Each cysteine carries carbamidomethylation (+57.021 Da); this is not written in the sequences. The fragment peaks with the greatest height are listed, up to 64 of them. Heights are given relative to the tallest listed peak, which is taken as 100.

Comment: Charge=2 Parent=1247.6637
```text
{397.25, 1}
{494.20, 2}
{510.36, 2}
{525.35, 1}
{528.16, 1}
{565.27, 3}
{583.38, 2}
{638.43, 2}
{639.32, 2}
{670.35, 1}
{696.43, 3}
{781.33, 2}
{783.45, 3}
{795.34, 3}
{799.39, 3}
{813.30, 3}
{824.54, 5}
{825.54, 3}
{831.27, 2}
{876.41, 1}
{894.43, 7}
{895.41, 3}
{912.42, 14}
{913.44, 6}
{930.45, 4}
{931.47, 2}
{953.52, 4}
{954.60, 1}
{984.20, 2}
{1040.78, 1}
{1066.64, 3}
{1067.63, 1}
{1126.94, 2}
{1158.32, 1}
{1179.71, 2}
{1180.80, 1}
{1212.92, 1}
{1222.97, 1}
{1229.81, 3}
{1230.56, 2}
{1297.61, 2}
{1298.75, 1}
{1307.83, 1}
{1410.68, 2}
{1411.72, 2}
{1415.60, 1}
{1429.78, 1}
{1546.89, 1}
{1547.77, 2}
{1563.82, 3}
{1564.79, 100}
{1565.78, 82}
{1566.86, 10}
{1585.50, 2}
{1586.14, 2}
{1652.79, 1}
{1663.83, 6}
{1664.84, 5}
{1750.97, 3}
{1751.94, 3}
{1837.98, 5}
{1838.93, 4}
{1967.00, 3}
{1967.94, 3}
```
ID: EITAIESSVPCQLLESVLQELK(+8.01) (99%)
Formula: C102[13C]6H184N24[15N]2O38S
Error: +0.0 ppm
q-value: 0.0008
From protein: Nuclear pore complex protein Nup155 (NUP155, O75694)
Precursor neutral mass: 2493.313 Da
Order not shown by the fragments: E1-I5, P10-Q12, S16-V17, L18-K22
Ion assignments:
510.36,b5-H2O
638.43,y5
813.30,b8-H2O
824.54,y7
912.42,b9-H2O
930.45,b9
931.47,b9 iso1
953.52,y8
954.60,y8 iso1
1066.64,y9
1067.63,y9 iso1
1179.71,y10
1180.80,y10 iso1
1297.61,b12-H2O
1298.75,b12-H2O iso1
1410.68,b13-H2O
1547.77,y13-NH3
1564.79,y13
1565.78,y13 iso1
1652.79,b15-H2O
1663.83,y14
1664.84,y14 iso1
1750.97,y15
1751.94,y15 iso1
1837.98,y16
1967.00,y17
1967.94,y17 iso1

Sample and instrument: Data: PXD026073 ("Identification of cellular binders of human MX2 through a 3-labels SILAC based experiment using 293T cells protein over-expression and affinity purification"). Sampled organism(s): Homo sapiens. The sample: strain: 293T; material: cell lysate; extract: streptavidin affinity purification. The protease here was trypsin. The data come from LTQ Orbitrap Velos. Fragment tolerance: 0.5 m/z.